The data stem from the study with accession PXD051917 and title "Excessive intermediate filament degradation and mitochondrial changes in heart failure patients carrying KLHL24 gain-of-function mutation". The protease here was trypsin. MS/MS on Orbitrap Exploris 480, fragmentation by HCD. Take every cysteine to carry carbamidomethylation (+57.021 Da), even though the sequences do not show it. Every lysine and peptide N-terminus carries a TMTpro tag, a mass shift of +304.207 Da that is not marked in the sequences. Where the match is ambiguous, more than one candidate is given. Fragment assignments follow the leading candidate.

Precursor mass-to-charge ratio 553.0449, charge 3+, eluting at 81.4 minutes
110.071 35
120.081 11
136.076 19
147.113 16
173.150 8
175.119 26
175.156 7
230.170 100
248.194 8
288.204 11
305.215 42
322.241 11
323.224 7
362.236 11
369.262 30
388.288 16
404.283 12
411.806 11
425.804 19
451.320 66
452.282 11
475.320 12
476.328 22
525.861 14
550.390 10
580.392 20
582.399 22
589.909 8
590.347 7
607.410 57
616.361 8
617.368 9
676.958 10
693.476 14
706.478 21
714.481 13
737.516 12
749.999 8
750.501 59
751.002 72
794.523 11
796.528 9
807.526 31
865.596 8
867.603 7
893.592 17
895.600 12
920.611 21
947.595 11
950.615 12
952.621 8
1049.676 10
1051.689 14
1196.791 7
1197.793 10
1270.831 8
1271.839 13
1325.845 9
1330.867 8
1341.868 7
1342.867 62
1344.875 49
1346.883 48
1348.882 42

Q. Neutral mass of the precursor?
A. In daltons, 1656.113, from (m/z − 1.00728) × 3.

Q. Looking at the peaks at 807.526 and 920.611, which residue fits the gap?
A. The match is leucine or isoleucine (L/I): gap 113.085, residue mass 113.084.

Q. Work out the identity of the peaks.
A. 451.320 -> y1, 607.410 -> y3, 305.215 -> cleaved tag, 807.526 -> y5, 369.262 -> b1^2, 476.328 -> b3^2, 920.611 -> y6, 706.478 -> y4, 425.804 -> b2^2, 525.861 -> b4^2, 737.516 -> b1, 550.390 -> y2

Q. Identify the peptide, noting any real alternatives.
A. KITVGVK (0.99)

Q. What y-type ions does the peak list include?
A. y1, y2, y3, y4, y5 and y6.

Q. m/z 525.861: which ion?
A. Peak at m/z 525.861, assigned b4^2: the first 4 residues (KITV), charge 2+.

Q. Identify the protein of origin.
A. Small ribosomal subunit protein eS4, Y isoform 1 (RPS4Y1, P22090), residues 128 to 134.

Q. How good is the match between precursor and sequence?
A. A theoretical m/z of 553.0446 puts the error at +0.5 ppm.